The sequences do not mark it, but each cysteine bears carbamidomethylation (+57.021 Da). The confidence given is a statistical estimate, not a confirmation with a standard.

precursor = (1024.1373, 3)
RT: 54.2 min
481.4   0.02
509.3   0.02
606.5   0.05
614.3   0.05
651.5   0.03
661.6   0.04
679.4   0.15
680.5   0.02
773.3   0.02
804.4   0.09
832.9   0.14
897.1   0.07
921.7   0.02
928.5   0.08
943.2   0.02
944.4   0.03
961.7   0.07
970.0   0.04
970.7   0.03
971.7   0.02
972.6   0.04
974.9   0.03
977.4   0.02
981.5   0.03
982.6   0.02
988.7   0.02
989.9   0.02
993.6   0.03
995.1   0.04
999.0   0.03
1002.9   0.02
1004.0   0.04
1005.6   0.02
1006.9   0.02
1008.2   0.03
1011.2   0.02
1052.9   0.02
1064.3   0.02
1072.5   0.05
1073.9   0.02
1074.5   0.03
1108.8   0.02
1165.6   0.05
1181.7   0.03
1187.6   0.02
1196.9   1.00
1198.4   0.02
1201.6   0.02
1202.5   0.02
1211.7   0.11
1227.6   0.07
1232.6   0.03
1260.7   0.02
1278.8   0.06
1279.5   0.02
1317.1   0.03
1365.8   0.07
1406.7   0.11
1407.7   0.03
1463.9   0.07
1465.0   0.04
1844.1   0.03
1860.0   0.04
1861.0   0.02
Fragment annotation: 614.3 -> y13++; 679.4 -> b8; 680.5 -> b8 13C; 804.4 -> y17++; 832.9 -> y18++; 897.1 -> y19++; 928.5 -> b11-H2O; 944.4 -> y10; 970.7 -> y20++; 999.0 -> y21++; 1064.3 -> b23++; 1074.5 -> b12; 1196.9 -> y25++; 1227.6 -> y13; 1278.8 -> b14; 1317.1 -> y28++; 1365.8 -> y29++; 1406.7 -> b15; 1407.7 -> b15 13C; 1463.9 -> b16; 1465.0 -> b16 13C
Putative peptide: GLP[+15.9949]GPP[+15.9949]GAP[+15.9949]GPQGFQGPPGEPGEPGGSGP[+15.9949]M[+15.9949]GPR (prob. 30%)

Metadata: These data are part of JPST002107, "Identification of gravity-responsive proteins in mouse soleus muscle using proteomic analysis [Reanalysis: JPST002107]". Taxonomy: Mus musculus. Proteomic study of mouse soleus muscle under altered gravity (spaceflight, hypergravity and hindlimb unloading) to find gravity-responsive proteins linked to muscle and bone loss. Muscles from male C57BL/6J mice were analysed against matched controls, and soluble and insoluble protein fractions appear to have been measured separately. Experimental condition: strain: C57BL/6J; material: soleus muscle; treatment: hypergravity. Protease used: trypsin. Source instrument: LTQ Orbitrap Elite. Fragment masses are of low resolution, good to about 0.5 m/z.